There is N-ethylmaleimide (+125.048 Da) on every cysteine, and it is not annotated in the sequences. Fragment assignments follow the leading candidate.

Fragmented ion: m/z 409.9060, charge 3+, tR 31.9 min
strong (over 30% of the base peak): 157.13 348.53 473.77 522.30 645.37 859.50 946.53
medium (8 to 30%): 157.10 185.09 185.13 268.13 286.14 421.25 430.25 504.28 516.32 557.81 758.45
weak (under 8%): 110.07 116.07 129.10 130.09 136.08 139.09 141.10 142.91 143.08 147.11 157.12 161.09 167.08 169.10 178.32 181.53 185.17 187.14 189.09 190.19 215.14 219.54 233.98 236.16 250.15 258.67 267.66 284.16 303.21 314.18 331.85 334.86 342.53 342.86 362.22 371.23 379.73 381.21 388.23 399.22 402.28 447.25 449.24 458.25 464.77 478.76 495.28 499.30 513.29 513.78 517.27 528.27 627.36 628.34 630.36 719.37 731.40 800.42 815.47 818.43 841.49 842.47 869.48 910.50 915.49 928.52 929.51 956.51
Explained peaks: y1 +K 147.11, y2 +R 303.21, y3 +V 402.28, y4 +N 516.32, y4(2+) 258.67, y5 +E 645.37, y6 +L 758.45, y6(2+) 379.73, y7 +T 859.50, y7(2+) 430.25, y8 +S 946.53, y8(2+) 473.77, y9(2+) +P 522.30, y9(3+) 348.53, y10(2+) +A 557.81, b2 +IA 185.13, y1-18 129.10, y1-17 130.09, y4-17 499.30, y4-17(2+) 250.15, y5-18 627.36, y5-17 628.34, y5-18(2+) 314.18, y7-18 841.49, y7-17 842.47, y7-18(2+) 421.25, y8-18 928.52, y8-17 929.51, y8-18(2+) 464.77, y9-18(2+) 513.29, y9-17(2+) 513.78, a2 157.13, internal AP-28 141.10, internal PS-28 157.10, internal ST-28 161.09, internal PS-18 167.08, internal AP 169.10, internal PS 185.09, internal TL-28 187.14, internal ST 189.09, internal TL 215.14, internal PST-18 268.13, internal PST 286.14, internal PSTL 399.22
Hits:
#1 IAPSTLENVRK	very high
PTMs: none; Chemical formula: C53H94N16O17; Monoisotopic mass: 1226.6983 Da; Mass error: -1.7 ppm; Matched intensity: 85%; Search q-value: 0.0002; Observed mass: 1226.696 Da

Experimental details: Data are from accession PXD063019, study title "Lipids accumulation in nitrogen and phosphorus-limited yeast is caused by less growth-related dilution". The study's record names Yarrowia lipolytica and Rhodotorula toruloides. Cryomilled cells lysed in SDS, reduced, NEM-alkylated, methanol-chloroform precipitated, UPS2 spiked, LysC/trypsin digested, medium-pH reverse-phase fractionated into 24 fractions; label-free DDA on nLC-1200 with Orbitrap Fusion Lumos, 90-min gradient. Sample details: strain: IFO0880; material: cells; method: label-free data-dependent acquisition, Orbitrap Fusion Lumos. Cleaved with trypsin. Dissociation method: HCD.